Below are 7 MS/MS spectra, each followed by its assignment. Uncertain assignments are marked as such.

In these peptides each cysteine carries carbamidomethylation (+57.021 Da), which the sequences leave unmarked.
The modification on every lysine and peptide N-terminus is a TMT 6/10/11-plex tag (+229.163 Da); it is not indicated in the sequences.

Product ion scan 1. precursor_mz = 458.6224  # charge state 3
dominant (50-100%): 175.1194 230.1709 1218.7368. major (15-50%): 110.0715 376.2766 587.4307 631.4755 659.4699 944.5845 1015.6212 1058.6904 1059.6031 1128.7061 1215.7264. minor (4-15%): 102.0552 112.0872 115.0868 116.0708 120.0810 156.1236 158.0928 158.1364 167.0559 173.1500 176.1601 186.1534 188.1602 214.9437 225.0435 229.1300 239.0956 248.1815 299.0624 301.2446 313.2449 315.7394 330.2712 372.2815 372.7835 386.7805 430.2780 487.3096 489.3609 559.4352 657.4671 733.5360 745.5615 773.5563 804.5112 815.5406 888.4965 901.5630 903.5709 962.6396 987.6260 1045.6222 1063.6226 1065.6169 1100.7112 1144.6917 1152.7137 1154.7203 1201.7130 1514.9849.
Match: VEKEALAR [probable]
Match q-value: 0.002
Protein: E3 ubiquitin-protein ligase TRIM56 (TRIM56, Q9BRZ2)
Protein positions: 236-243
Protein's organism: Homo sapiens
Precursor neutral mass: 1372.845 Da
What each peak is: {"y1": 175.1194, "y4": 430.2780, "y7": 1045.6222, "b3": 815.5406, "b4": 944.5845, "b5": 1015.6212, "b6": 1128.7061, "y1-NH3": 158.0928, "y2-NH3": 229.1300, "a1": 301.2446, "a5": 987.6260, "a6": 1100.7112, "imm E": 102.0552, "imm R-NH3": 112.0872, "intact tag": 230.1709}

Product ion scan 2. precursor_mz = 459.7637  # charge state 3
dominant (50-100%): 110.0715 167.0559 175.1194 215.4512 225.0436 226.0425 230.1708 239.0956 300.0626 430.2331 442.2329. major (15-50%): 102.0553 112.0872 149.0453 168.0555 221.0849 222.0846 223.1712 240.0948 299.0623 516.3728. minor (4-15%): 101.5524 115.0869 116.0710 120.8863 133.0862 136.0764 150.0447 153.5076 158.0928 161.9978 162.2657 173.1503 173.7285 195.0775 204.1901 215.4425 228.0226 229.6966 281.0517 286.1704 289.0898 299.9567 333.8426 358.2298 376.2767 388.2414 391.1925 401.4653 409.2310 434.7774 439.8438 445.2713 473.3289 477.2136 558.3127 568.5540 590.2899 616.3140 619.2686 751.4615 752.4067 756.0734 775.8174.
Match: no peptide assigned
Precursor neutral mass: 1376.269 Da

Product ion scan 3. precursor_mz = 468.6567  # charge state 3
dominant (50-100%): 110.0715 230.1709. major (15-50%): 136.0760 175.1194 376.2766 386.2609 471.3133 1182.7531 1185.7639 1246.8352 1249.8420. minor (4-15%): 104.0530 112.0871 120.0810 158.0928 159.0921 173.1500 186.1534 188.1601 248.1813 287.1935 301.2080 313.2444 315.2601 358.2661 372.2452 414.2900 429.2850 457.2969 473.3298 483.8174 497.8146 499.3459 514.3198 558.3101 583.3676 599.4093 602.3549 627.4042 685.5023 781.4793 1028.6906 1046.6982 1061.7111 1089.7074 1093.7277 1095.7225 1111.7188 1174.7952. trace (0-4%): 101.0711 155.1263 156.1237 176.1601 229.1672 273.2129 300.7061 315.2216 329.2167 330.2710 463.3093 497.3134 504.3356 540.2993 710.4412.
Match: unassigned
Precursor neutral mass: 1402.948 Da

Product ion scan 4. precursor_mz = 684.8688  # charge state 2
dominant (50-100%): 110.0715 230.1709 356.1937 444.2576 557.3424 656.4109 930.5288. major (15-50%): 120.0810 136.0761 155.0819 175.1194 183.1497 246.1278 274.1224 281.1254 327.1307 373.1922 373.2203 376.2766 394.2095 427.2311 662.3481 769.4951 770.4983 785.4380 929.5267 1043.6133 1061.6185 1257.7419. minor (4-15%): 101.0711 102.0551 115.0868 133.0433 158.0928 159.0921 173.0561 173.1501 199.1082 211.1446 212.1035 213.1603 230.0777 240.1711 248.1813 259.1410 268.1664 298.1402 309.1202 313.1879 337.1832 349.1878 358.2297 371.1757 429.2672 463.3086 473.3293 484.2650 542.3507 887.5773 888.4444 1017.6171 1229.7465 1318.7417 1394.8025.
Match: none found
Precursor neutral mass: 1367.723 Da

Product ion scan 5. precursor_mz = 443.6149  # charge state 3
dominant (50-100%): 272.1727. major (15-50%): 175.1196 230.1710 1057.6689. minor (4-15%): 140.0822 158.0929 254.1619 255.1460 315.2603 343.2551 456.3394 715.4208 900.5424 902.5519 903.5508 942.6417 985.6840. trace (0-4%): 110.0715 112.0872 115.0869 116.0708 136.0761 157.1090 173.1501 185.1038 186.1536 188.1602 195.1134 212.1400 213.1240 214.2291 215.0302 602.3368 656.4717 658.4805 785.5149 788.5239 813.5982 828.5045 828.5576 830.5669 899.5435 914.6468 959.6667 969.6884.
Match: IIKEDPR [probable]
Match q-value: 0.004
Protein: Transcription elongation regulator 1 (TCERG1, O14776)
Protein positions: 983-989
Protein's organism: Homo sapiens
Precursor neutral mass: 1327.823 Da
What each peak is: {"y1": 175.1196, "y2": 272.1727, "b1": 343.2551, "b2": 456.3394, "b3": 813.5982, "b4": 942.6417, "b5": 1057.6689, "y1-H2O": 157.1090, "y1-NH3": 158.0929, "y2-H2O": 254.1619, "y2-NH3": 255.1460, "a1": 315.2603, "a4": 914.6468, "internal-KED": 602.3368, "internal-IKED": 715.4208, "imm R-NH3": 112.0872, "intact tag": 230.1710}

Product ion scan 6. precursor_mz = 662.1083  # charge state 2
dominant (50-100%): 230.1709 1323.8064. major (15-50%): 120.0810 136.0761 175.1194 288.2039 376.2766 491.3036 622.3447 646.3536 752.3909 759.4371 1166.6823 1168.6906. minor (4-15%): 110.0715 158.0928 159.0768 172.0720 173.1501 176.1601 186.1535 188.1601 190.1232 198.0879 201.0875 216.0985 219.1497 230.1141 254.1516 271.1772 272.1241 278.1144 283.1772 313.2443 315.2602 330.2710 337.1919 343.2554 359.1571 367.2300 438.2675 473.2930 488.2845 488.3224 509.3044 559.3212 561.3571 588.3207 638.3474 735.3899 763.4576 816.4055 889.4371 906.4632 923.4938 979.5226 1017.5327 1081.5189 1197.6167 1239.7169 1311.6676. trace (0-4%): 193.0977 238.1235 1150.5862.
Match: no peptide assigned
Precursor neutral mass: 1322.202 Da

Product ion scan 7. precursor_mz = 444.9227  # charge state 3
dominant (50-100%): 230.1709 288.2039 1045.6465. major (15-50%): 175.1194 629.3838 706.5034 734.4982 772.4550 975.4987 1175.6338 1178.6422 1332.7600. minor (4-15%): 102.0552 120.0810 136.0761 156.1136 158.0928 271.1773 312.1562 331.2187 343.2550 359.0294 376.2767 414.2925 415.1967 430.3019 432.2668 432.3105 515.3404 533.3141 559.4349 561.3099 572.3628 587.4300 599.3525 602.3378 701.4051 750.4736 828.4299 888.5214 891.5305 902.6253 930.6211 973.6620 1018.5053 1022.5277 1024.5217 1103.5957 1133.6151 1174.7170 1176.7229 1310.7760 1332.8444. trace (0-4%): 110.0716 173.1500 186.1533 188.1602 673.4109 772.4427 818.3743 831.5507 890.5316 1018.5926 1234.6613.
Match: not identified
Precursor neutral mass: 1331.746 Da

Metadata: Sample origin: Homo sapiens. Proteins were cut into peptides with trypsin. Source instrument: Q Exactive HF-X. Charge deconvolution was applied to those fragments whose charge was readable.